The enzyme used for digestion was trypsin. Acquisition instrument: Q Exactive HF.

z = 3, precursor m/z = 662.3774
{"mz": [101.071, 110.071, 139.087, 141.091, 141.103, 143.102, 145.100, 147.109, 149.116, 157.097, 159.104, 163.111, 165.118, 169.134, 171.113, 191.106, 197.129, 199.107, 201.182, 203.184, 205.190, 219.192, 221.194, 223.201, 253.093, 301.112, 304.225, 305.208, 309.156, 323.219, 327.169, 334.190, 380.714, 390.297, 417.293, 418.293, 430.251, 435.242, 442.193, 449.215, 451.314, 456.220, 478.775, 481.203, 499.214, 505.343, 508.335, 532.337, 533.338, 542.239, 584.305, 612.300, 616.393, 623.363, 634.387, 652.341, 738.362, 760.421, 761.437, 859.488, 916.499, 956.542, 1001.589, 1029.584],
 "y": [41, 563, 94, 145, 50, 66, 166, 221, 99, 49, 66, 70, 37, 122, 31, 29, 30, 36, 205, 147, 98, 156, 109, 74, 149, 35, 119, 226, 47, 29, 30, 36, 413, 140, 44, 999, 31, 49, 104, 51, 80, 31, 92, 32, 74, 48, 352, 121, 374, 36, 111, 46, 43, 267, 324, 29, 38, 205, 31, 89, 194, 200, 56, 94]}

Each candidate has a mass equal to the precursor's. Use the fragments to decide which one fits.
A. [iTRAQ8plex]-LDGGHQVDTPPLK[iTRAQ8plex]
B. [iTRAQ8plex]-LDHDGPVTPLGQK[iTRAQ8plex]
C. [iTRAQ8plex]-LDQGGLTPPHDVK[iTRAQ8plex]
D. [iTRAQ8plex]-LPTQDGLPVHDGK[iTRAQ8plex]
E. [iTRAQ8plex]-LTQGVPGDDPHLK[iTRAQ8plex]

D
Match counts for b and y ions: 2 for A, 2 for B, 2 for C, 12 for D and 2 for E.

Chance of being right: 0.99
Labelled peaks: {"101.071": "Q immonium", "110.071": "H immonium", "169.134": "PV-28 internal", "171.113": "GL internal", "197.129": "PV internal", "199.107": "PT internal", "253.093": "HD internal", "301.112": "QDG internal", "380.714": "y4^2", "390.297": "a1", "418.293": "b1", "430.251": "y5^2", "442.193": "PTQD internal", "449.215": "PVHD internal", "451.314": "y1", "478.775": "y6^2", "499.214": "PTQDG internal", "508.335": "y2", "612.300": "PTQDGL internal", "616.393": "b3", "623.363": "y3", "760.421": "y4", "916.499": "b6", "956.542": "y6", "1001.589": "a7", "1029.584": "b7"}